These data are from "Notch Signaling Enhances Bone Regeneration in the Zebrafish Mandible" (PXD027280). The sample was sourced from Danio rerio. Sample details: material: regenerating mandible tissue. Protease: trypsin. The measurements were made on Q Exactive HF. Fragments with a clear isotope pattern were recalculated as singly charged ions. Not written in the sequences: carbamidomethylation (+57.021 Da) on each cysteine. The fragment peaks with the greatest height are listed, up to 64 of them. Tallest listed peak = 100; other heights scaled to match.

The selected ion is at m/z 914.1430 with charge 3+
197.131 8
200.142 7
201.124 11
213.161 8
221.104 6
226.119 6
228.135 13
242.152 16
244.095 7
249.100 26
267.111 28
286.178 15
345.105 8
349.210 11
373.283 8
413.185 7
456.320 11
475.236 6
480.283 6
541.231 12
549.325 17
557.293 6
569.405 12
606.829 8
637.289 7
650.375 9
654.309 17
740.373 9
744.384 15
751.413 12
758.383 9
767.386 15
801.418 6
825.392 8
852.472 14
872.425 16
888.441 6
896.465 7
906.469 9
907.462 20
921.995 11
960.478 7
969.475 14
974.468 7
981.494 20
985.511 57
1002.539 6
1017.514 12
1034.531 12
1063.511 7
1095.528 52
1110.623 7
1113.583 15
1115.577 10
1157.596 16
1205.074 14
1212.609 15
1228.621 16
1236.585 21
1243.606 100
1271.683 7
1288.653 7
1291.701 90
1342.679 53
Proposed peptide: LATPPPSGPPQNLQVFDETTTSLTTK
Est. probability: 0.90
Modifications: none; Formula: C121H194N30O42; Backbone bonds with an ion: 10 of 25; From protein: Collagen alpha-1(XII) chain (col12a1a, A0AB32TBL0); Position in protein: 1747-1772; Organism: Danio rerio; Observed mass: 2739.407 Da; Order taken from the database: L1-T3, P6-N12, L13-Q14, F16-E18, S22-L23, T24-K26
Ions assigned:
197.131 8 ?
200.142 7 ?
201.124 11 ?
213.161 8 ?
221.104 6 ?
226.119 6 ?
228.135 13 ?
242.152 16 ?
244.095 7 ?
249.100 26 ?
267.111 28 ?
286.178 15 b3
345.105 8 ?
349.210 11 y3
373.283 8 ?
413.185 7 ?
456.320 11 ?
475.236 6 ?
480.283 6 b5
541.231 12 ?
549.325 17 y5
557.293 6 ?
569.405 12 ?
606.829 8 ?
637.289 7 ?
650.375 9 y6
654.309 17 ?
740.373 9 ?
744.384 15 ?
751.413 12 y7
758.383 9 ?
767.386 15 ?
801.418 6 ?
825.392 8 ?
852.472 14 y8
872.425 16 ?
888.441 6 ?
896.465 7 ?
906.469 9 ?
907.462 20 ?
921.995 11 ?
960.478 7 ?
969.475 14 ?
974.468 7 ?
981.494 20 ?
985.511 57 ?
1002.539 6 ?
1017.514 12 ?
1034.531 12 ?
1063.511 7 ?
1095.528 52 ?
1110.623 7 ?
1113.583 15 ?
1115.577 10 ?
1157.596 16 b12
1205.074 14 ?
1212.609 15 ?
1228.621 16 ?
1236.585 21 ?
1243.606 100 y11
1271.683 7 ?
1288.653 7 ?
1291.701 90 ?
1342.679 53 y12